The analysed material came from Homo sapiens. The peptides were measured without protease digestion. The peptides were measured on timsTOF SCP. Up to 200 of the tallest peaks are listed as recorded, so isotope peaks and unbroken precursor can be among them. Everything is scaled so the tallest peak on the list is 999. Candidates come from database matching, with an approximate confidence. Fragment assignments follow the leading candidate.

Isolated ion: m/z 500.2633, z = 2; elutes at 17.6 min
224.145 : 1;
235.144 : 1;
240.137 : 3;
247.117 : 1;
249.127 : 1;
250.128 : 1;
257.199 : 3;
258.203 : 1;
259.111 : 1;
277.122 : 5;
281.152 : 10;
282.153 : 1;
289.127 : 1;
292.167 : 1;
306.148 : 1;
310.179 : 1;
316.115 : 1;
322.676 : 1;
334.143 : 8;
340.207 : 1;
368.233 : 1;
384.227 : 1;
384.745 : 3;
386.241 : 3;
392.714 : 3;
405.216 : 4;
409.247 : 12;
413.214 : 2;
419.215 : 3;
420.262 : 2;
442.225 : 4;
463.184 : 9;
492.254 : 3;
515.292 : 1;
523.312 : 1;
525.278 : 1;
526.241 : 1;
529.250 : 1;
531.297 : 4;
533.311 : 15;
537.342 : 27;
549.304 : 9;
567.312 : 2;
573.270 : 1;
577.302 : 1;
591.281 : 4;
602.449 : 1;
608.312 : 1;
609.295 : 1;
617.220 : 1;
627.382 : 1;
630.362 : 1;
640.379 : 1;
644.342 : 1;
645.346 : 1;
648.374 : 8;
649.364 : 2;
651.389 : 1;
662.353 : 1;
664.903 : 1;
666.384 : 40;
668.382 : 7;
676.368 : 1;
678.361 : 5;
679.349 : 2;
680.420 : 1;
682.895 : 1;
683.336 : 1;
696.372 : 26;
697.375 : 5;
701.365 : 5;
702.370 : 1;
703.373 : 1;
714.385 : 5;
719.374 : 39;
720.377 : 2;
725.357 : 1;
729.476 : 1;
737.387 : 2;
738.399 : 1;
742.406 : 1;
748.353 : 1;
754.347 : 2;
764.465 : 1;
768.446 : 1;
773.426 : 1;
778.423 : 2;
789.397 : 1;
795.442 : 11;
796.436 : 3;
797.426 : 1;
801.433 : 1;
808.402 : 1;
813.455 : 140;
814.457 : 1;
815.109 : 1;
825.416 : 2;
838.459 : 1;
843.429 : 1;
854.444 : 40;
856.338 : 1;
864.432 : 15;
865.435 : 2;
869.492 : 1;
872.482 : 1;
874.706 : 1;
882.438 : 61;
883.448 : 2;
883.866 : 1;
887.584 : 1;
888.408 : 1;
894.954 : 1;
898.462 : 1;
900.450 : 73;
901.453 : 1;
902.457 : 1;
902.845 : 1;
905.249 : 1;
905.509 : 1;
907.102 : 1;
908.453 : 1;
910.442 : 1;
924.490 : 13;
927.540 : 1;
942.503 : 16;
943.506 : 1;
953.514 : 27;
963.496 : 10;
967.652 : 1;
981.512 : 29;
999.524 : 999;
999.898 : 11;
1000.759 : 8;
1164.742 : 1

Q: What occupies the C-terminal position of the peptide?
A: Residue: valine (V).

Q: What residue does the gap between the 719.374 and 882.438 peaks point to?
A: That is a gap of 163.064, so it matches tyrosine (Y) (residue mass 163.063).

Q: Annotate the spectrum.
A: 281.15 y2, 409.25 y3, 537.34 y4, 666.38 y5, 813.46 y6, 942.50 y7, 334.14 b3, 463.18 b4, 591.28 b5, 719.37 b6, 882.44 b7, 648.37 y5-H2O, 649.36 y5-NH3, 795.44 y6-H2O, 924.49 y7-H2O, 573.27 b5-H2O, 701.37 b6-H2O, 864.43 b7-H2O, 306.15 a3, 854.44 a7, 999.52 precursor, 368.23 internal EKK-H2O, 386.24 internal EKK, 405.22 internal FEK, 420.26 internal KKY, 533.31 internal FEKK, 549.30 internal EKKY, 282.15 y2 M+1, 702.37 b6-H2O M+1, 703.37 b6-H2O M+2, 720.38 b6 M+1, 796.44 y6-H2O M+1, 797.43 y6-H2O M+2, 814.46 y6 M+1, 865.44 b7-H2O M+1, 883.45 b7 M+1, 943.51 y7 M+1

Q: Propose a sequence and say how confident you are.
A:
#1 GEFEKKYV [0.99]